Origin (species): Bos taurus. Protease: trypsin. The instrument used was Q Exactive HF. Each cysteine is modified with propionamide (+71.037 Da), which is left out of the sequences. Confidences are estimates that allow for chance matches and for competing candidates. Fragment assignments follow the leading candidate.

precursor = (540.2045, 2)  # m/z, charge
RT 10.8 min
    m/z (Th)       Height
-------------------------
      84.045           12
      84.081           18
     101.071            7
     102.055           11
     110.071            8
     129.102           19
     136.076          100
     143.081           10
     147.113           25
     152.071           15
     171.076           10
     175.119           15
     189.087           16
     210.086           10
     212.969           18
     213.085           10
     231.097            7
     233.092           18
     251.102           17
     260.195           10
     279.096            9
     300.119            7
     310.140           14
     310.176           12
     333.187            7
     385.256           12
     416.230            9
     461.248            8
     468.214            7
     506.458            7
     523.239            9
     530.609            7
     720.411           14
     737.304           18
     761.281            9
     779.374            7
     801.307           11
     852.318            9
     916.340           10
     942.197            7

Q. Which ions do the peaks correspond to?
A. y1 +K 147.113, y2 +M[Dioxidation] 310.140, y4 +SA 468.214, y7 +DM[Oxidation]A 801.307, y8 +D 916.340, b2 +YD 279.096, y1-H2O 129.102, a2 251.102, imm(K-NH3) 84.081, imm(Y) 136.076

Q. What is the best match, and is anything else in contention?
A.
1. YDDM[Oxidation]ASAM[Dioxidation]K (good)